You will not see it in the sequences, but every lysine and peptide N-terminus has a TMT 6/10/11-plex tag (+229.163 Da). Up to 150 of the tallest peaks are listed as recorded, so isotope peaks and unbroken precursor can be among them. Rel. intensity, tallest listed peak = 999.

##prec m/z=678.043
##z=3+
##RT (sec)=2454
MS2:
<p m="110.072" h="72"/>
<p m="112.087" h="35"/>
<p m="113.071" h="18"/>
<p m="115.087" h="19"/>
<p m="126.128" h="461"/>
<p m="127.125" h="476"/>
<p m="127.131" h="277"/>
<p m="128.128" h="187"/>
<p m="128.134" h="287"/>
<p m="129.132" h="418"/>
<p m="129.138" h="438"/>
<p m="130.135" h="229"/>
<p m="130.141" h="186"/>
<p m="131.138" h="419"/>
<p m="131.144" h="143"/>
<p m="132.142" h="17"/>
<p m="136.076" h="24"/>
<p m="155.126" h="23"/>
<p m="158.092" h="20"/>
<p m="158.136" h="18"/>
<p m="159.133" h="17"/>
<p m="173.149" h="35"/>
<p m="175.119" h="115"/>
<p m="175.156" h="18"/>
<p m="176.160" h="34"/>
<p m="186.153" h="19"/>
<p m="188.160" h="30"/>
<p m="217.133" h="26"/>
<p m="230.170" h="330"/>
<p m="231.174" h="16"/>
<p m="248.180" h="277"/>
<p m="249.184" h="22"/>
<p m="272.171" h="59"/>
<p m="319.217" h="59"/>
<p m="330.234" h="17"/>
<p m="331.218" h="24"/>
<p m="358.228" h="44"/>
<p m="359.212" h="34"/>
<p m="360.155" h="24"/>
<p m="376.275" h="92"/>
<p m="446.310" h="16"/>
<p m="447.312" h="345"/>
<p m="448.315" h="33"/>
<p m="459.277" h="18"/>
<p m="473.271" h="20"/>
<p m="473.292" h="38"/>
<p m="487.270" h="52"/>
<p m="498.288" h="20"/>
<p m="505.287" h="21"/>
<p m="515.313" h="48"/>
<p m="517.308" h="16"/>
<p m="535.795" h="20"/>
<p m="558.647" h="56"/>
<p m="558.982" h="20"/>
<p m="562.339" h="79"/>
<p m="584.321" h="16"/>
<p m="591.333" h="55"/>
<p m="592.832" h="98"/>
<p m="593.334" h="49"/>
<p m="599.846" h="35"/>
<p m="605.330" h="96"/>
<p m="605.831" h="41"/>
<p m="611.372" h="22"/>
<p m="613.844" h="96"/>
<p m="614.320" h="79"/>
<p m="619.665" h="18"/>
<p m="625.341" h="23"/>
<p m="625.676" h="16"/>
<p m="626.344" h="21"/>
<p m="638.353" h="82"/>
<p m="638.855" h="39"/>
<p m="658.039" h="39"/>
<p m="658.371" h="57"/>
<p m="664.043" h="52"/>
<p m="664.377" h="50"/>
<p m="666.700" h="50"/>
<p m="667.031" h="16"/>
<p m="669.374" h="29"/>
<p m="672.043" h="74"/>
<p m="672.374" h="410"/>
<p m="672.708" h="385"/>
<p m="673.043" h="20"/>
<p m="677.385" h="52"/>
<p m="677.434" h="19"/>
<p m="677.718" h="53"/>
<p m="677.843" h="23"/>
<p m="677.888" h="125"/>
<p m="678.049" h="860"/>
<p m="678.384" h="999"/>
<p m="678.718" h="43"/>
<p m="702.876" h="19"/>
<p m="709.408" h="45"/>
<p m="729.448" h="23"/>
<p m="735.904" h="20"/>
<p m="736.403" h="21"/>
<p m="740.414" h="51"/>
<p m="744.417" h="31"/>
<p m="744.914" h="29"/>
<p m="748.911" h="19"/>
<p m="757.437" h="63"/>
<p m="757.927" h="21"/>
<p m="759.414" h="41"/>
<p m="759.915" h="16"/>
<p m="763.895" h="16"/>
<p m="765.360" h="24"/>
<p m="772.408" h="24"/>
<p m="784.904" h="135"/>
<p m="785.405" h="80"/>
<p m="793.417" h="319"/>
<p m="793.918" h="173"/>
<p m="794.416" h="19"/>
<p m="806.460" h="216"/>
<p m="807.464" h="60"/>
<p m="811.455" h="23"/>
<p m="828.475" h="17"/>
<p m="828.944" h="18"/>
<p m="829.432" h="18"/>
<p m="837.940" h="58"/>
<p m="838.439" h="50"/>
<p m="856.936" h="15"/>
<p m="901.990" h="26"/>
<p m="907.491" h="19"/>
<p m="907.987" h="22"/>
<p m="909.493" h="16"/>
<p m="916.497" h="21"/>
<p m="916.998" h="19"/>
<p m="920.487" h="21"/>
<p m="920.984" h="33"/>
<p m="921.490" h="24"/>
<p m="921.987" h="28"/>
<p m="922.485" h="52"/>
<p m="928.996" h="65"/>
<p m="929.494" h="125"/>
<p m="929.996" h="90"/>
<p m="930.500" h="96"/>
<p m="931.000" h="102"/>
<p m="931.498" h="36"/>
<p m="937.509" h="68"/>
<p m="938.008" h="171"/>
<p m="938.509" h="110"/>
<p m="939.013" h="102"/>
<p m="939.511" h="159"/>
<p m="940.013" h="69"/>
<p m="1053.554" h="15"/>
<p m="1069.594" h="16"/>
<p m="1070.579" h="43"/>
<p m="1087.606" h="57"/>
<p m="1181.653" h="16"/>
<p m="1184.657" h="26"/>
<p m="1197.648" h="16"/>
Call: ERIEAQNRPFDAK
Confidence in the match: confident, 99%
Close rivals: -
PTMs: only the fixed ones
Calculated mass: 2031.1267 Da
Bond coverage: 11 of 12
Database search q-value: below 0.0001
Precursor neutral mass: 2031.107 Da
Stretches of unproven order: Q6-N7
Ion assignments: 112.087 immonium R-NH3, 126.128 tag reporter, 127.125 tag reporter, 127.131 tag reporter, 128.128 tag reporter, 128.134 tag reporter, 129.132 tag reporter, 129.138 tag reporter, 130.135 tag reporter, 130.141 tag reporter, 131.138 tag reporter, 131.144 tag reporter, 132.142 tag reporter M+1, 230.170 intact tag, 231.174 intact tag M+1, 331.218 a1+, 359.212 b1+, 360.155 int. PFD, 376.275 y1+, 447.312 y2+, 448.315 y2+ M+1, 473.271 y6-NH3++, 498.288 b2-NH3+, 515.313 b2+, 535.795 b7++, 558.647 y12+++, 558.982 y12+++ M+1, 562.339 y3+, 605.330 b8-NH3++, 605.831 b8-NH3++ M+1, 611.372 b3-NH3+, 613.844 b8++, 638.353 y9++, 638.855 y9++ M+1, 672.043 precursor-H2O+++, 672.374 precursor-NH3+++, 672.708 precursor-NH3+++ M+1, 673.043 precursor-NH3+++ M+2, 678.049 precursor+++, 678.384 precursor+++ M+1, 678.718 precursor+++ M+2, 702.876 y10++, 709.408 y4+, 729.448 a4+, 735.904 b10++, 736.403 b10++ M+1, 740.414 b4-NH3+, 757.437 b4+, 759.414 y11++, 759.915 y11++ M+1, 784.904 b11-NH3++, 785.405 b11-NH3++ M+1, 793.417 b11++, 793.918 b11++ M+1, 794.416 b11++ M+2, 806.460 y5+, 807.464 y5+ M+1, 811.455 b5-NH3+, 828.475 b5+, 939.511 b6-NH3+, 1053.554 b7-NH3+, 1070.579 b7+

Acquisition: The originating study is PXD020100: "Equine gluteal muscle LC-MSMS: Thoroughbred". Organism of origin: Equus caballus. Experimental condition: strain: Thoroughbred; material: gluteus medius muscle; mixed groups: 5 RER-susceptible and 5 control horses in one TMT11 multiplex. Proteins were subjected to digestion with trypsin. Tandem mass spectra were obtained on Q Exactive HF.